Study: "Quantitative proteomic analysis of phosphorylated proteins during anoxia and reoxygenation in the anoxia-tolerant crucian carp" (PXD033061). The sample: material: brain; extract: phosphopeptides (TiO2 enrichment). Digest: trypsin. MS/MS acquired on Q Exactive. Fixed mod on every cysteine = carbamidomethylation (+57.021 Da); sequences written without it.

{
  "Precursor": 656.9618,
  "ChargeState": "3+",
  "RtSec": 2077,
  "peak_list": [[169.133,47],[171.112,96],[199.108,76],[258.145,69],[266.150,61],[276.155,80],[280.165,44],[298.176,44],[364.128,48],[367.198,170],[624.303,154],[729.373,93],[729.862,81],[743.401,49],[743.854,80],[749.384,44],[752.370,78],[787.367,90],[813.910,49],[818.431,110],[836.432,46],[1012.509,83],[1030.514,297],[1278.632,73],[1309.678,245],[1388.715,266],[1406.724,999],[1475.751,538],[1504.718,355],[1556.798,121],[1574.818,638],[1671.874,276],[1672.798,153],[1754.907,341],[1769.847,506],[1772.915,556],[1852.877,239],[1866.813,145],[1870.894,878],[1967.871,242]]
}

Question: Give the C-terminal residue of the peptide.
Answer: Lysine, K.

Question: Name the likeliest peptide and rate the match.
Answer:
- TPVS(ph)PPLS(ph)PDRKEEEK (0.99)

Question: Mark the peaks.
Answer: 171.112 is a2 | 199.108 is b2 | 258.145 is y2-H2O | 276.155 is y2 | 280.165 is b3-H2O | 298.176 is b3 | 364.128 is int. PVS(ph) | 367.198 is b4-H3PO4 | 624.303 is p-H3PO4^3+ | 743.854 is y12-H2O^2+ | 787.367 is y13-H3PO4^2+ | 818.431 is y6 | 1012.509 is y8-H2O | 1030.514 is y8 | 1309.678 is y11-H3PO4 | 1406.724 is y12-H3PO4 | 1672.798 is y14-H3PO4 | 1769.847 is y15-H3PO4

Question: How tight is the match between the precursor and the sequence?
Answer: The calculated m/z comes out at 656.9620, for an error of -0.3 ppm.

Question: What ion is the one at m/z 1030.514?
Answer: The ion y8 accounts for m/z 1030.514: the last 8 residues (PDRKEEEK), charge 1+.

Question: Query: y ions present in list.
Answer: y2, y6 and y8.

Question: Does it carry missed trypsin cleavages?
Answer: The chain stayed uncut after R11 and K12, which makes 2.